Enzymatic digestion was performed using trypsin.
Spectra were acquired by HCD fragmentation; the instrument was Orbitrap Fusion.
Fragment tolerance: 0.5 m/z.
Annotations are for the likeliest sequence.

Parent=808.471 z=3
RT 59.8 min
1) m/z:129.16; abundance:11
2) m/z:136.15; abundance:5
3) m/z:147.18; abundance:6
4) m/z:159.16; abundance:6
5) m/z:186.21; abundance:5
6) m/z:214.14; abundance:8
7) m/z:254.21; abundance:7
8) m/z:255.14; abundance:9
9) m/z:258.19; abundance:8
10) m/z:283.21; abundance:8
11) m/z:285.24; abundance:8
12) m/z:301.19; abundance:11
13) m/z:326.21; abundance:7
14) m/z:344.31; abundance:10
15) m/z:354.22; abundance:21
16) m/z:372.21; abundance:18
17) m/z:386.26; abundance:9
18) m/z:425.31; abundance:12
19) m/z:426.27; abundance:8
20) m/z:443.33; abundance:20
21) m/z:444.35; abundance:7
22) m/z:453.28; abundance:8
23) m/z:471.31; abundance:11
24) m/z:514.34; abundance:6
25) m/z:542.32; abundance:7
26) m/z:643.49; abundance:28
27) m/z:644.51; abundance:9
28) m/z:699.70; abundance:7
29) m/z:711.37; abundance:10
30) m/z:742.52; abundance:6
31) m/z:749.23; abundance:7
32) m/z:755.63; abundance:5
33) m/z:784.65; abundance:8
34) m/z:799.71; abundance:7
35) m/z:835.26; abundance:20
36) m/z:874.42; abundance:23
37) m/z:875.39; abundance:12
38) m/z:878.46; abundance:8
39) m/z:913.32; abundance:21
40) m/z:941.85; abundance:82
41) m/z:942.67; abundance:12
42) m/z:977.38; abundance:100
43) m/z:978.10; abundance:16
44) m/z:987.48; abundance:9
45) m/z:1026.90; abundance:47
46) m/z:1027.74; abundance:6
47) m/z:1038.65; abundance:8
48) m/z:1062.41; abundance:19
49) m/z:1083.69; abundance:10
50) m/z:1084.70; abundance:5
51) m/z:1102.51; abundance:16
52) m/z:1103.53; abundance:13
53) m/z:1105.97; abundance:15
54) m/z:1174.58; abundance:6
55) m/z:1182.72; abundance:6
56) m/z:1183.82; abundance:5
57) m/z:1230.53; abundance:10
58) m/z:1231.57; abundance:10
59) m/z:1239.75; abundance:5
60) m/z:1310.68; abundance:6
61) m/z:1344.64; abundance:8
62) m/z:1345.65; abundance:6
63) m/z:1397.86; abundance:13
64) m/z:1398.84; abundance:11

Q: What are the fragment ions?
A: 129.16 y1-H2O; 147.18 y1; 186.21 a3; 214.14 b3; 258.19 y2-NH3; 283.21 b4-H2O; 301.19 b4; 344.31 a5; 354.22 b5-H2O; 372.21 b5; 443.33 a6; 453.28 b6-H2O; 471.31 b6; 643.49 y6; 644.51 y6+i; 699.70 y14^2; 711.37 b18-H2O^2; 742.52 y7; 749.23 y15^2; 755.63 b10; 784.65 y16^2; 835.26 y17^2; 913.32 y19^2; 941.85 y20^2; 977.38 y21^2; 1026.90 y22^2; 1062.41 y23^2; 1083.69 y10; 1084.70 y10+i; 1105.97 y24^2; 1182.72 y11; 1397.86 y14; 1398.84 y14+i

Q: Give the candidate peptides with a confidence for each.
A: GGVSAVAGGVTAVGSAVVNKVPLTGKK 99%

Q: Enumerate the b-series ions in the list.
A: b3, b4, b5, b6 and b10.

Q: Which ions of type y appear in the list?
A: y1, y6, y7, y10, y11, y14, y15, y16, y17, y19, y20, y21, y22, y23 and y24.

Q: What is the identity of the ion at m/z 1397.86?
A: Peak m/z 1397.86 -> y14: the last 14 residues (GSAVVNKVPLTGKK), charge 1+.